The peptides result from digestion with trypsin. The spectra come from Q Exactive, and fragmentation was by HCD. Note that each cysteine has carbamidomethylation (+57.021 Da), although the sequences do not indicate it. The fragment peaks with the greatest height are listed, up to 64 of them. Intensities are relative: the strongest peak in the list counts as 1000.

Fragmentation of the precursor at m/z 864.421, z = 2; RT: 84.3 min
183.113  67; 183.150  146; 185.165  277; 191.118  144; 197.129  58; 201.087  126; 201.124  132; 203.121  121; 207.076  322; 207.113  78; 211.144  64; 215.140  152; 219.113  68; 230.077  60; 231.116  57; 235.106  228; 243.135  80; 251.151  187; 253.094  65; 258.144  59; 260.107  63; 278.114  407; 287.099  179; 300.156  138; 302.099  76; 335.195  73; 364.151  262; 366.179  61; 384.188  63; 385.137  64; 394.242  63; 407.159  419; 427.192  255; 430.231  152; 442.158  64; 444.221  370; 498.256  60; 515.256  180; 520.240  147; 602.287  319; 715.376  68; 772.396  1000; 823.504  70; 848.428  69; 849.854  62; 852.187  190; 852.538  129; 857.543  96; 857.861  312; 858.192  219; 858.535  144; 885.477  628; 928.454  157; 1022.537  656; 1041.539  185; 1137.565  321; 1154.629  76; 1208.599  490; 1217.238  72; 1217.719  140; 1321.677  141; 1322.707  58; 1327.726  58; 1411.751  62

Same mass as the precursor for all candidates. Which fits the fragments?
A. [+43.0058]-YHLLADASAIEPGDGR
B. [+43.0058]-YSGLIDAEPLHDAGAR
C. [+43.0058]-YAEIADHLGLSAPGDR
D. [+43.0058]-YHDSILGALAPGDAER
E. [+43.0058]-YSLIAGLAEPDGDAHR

Answer: C

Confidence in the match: probable
Ion assignments: 183.11 LS-H2O internal, 201.09 AE internal, 201.12 LS internal, 207.08 b1, 215.14 EI-CO internal, 243.14 EI internal, 251.15 HL internal, 253.09 DH internal, 258.14 GLS internal, 260.11 b2-H2O, 278.11 b2, 300.16 IAD internal, 366.18 DHL internal, 407.16 b3, 427.19 y4-NH3, 444.22 y4, 515.26 y5, 520.24 b4, 602.29 y6, 715.38 y7, 772.40 y8, 885.48 y9, 1022.54 y10, 1137.57 y11, 1208.60 y12, 1321.68 y13